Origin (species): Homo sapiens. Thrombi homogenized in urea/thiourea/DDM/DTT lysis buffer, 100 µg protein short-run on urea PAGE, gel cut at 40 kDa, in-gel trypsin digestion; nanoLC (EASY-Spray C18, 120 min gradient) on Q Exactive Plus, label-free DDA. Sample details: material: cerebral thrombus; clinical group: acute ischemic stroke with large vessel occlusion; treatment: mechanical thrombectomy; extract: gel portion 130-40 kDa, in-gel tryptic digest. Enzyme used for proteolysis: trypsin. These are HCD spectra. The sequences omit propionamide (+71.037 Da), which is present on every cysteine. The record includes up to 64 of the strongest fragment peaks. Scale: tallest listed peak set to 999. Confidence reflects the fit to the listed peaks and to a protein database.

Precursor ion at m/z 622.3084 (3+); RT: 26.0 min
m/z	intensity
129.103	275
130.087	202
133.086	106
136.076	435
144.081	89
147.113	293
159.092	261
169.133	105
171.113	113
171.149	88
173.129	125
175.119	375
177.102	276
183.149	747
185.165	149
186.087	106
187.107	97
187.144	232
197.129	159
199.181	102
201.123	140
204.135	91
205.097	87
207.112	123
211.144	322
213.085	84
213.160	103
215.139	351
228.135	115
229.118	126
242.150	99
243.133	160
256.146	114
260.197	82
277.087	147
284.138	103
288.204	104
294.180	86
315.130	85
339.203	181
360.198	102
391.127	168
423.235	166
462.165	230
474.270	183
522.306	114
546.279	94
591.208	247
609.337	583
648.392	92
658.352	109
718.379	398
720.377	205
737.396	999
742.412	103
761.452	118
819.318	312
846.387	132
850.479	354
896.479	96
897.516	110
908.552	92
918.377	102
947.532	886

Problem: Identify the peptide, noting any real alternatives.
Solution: M[Oxidation]ENAELDVPIQSVFTR
Match confidence: near certain, 99%

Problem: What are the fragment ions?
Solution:
737.396: y6+
947.532: y8+
609.337: y5+
175.119: y1+
850.479: y7+
819.318: b7+
591.208: b5+
462.165: b4+
474.270: y8++
339.203: internal PIQ
391.127: b3+
423.235: y3+
277.087: b2+
522.306: y4+
360.198: y6-H2O++
315.130: internal ENA